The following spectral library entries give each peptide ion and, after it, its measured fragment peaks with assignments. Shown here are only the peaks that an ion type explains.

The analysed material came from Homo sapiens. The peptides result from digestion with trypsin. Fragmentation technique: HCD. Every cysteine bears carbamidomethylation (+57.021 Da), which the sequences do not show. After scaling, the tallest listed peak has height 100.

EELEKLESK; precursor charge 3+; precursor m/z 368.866
pico 129.10 intens. 100 y1-H2O
pico 130.09 intens. 33 y1-NH3
pico 147.11 intens. 31 y1
pico 216.13 intens. 7 y2-H2O
pico 231.10 intens. 6 a2
pico 234.15 intens. 64 y2
pico 241.08 intens. 18 b2-H2O
pico 294.17 intens. 7 y5-NH3++
pico 302.69 intens. 4 y5++
pico 345.18 intens. 28 y3-H2O
pico 353.22 intens. 4 int(LEK-H2O)
pico 358.20 intens. 47 y6-H2O++
pico 363.19 intens. 20 y3
pico 367.21 intens. 7 y6++
pico 371.23 intens. 5 int(LEK)
pico 423.75 intens. 26 y7++
pico 476.27 intens. 29 y4
pico 479.27 intens. 5 y8-H2O++
pico 479.76 intens. 5 y8-NH3++
pico 604.37 intens. 20 y5
pico 733.41 intens. 18 y6
Confidence: 0.99

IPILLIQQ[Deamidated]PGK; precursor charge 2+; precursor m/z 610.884
pico 129.10 intens. 8 y1-H2O
pico 130.09 intens. 5 y1-NH3
pico 147.11 intens. 10 y1
pico 183.15 intens. 83 a2
pico 199.18 intens. 8 int(IL-CO)
pico 204.13 intens. 5 y2
pico 211.14 intens. 91 b2
pico 227.17 intens. 12 int(IL)
pico 242.15 intens. 5 int(IQ)
pico 258.11 intens. 4 int(QQ[Deamidated])
pico 283.18 intens. 4 y3-H2O
pico 301.19 intens. 63 y3
pico 324.23 intens. 57 b3
pico 355.23 intens. 4 int(LIQ)
pico 371.19 intens. 4 int(IQQ[Deamidated])
pico 409.32 intens. 14 a4
pico 412.22 intens. 9 y4-H2O
pico 430.23 intens. 12 y4
pico 437.32 intens. 29 b4
pico 468.25 intens. 5 int(IQQ[Deamidated]P)
pico 484.27 intens. 6 int(LIQQ[Deamidated])
pico 522.40 intens. 3 a5
pico 541.26 intens. 7 y5-NH3
pico 550.40 intens. 12 b5
pico 554.34 intens. 55 y10++
pico 558.29 intens. 21 y5
pico 671.37 intens. 49 y6
pico 678.45 intens. 2 int(PILLIQ)
pico 784.46 intens. 65 y7
pico 897.54 intens. 100 y8
pico 1010.63 intens. 39 y9
pico 1107.67 intens. 21 y10
Confidence: 0.98